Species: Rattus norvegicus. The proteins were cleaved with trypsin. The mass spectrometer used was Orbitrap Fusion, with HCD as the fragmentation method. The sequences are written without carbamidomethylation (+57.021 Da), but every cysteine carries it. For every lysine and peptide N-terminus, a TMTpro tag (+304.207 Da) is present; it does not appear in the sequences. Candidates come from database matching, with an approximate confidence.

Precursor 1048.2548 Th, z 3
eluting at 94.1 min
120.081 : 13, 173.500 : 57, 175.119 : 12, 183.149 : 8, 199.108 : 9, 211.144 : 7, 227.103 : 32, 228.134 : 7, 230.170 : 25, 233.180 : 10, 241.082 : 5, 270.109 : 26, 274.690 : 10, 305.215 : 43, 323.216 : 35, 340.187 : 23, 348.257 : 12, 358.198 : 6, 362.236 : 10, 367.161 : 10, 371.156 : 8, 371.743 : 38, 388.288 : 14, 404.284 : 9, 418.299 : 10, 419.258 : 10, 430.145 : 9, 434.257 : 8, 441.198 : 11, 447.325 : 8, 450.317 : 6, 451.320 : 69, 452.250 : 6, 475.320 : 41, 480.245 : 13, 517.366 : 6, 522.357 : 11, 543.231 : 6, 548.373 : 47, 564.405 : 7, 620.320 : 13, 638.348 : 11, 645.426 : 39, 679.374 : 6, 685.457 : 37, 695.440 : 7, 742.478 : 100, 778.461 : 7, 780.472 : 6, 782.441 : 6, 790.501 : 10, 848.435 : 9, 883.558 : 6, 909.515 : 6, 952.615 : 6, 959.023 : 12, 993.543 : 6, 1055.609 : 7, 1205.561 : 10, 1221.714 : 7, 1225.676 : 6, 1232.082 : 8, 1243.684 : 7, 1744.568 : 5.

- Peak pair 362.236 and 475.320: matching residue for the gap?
  They sit 113.084 apart, and that matches leucine or isoleucine (L/I) (residue mass 113.084).

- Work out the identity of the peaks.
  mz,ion
451.320,y1 +K
548.373,y2 +P
274.690,y2 2+
645.426,y3 +P
323.216,y3 2+
742.478,y4 +P
371.743,y4 2+
952.615,y6 +PL
1221.714,y9 +PGD
362.236,b1 +G
475.320,b2 +I
685.457,b4 +PL
883.558,b6 +PT
1055.609,b8 +GD
1243.684,b10 +TS
1225.676,b10-H2O
447.325,a2
183.149,internal-IP-CO
199.108,internal-PT
211.144,internal-IP
227.103,internal-PE
270.109,internal-PGD
340.187,internal-PEL
367.161,internal-PGDP
371.156,internal-PTGD
480.245,internal-PGDPL
305.215,cleaved tag

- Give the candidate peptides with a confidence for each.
  GIPLPTGDTSPEPELLPGDPLPPPK
Confidence: very strong
Other possibilities: none in contention

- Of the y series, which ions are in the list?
  y1, y2, y3, y4, y6 and y9.

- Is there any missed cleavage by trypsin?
  No missed sites.

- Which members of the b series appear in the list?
  b1, b2, b4, b6, b8 and b10.

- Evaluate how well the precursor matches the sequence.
  The calculated m/z is 1048.2559, so the error is -1.0 ppm.